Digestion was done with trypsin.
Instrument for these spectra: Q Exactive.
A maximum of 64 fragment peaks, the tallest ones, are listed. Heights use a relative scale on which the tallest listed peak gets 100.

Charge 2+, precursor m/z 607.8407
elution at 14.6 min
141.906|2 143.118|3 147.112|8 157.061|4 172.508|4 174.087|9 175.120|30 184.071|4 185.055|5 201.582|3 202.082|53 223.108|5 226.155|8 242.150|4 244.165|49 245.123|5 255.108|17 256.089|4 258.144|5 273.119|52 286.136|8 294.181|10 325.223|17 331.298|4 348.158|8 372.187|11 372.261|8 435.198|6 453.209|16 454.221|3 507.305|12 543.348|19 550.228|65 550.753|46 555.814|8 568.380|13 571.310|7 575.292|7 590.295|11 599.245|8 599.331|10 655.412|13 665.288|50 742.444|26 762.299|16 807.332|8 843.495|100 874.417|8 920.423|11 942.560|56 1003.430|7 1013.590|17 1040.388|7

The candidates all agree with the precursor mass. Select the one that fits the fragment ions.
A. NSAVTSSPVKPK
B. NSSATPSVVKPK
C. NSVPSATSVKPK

A, sequence NSAVTSSPVKPK. Counting the matched b and y ions gives 13 for A, 6 for B and 6 for C.

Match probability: 0.99
Peak identities: 147.112 [y1] | 174.087 [a2] | 184.071 [b2-H2O] | 185.055 [b2-NH3] | 202.082 [b2] | 226.155 [y2-H2O] | 244.165 [y2] | 245.123 [a3] | 255.108 [b3-H2O] | 256.089 [b3-NH3] | 258.144 [internal SAV] | 273.119 [b3] | 325.223 [internal PVK] | 372.187 [b4] | 372.261 [y3] | 507.305 [y10^2] | 568.380 [y5] | 599.331 [p-NH3^2] | 655.412 [y6] | 742.444 [y7] | 843.495 [y8] | 942.560 [y9] | 1013.590 [y10]